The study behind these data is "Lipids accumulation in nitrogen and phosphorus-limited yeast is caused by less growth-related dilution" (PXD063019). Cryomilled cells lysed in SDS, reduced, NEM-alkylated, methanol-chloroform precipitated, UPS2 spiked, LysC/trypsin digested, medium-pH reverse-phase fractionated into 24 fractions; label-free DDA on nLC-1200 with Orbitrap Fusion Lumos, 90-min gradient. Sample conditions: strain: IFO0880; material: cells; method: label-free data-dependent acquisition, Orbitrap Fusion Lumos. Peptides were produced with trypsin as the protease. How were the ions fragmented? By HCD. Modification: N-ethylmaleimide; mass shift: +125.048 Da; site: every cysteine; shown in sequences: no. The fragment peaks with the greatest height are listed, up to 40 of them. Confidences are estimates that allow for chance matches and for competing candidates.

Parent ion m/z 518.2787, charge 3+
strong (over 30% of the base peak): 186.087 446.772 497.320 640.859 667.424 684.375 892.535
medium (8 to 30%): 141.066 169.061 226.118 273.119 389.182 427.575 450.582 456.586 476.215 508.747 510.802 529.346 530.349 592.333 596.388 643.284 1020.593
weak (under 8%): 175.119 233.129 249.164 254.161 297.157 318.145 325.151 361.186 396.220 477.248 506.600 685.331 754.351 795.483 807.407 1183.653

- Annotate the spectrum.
  497.32 y(4), 249.16 y(4)²⁺, 596.39 y(5) +V, 667.42 y(6) +A, 795.48 y(7) +Q, 892.54 y(8) +P, 446.77 y(8)²⁺, 1020.59 y(10) +GA, 510.80 y(10)²⁺, 1183.65 y(11) +Y, 592.33 y(11)²⁺, 640.86 y(12)²⁺ +P, 427.58 y(12)³⁺, 684.38 y(13)²⁺ +S, 456.59 y(13)³⁺, 186.09 b(2) +AN, 273.12 b(3) +S, 169.06 b(2)-NH3, 643.28 b(7)-H2O, 226.12 int. PQ, 254.16 int. PR, 297.16 int. APQ, 318.15 int. PYG, 389.18 int. PYGA

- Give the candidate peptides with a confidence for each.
  ANSPYGAPQAVPRPK
Probability: 0.99
Lower-ranked matches: -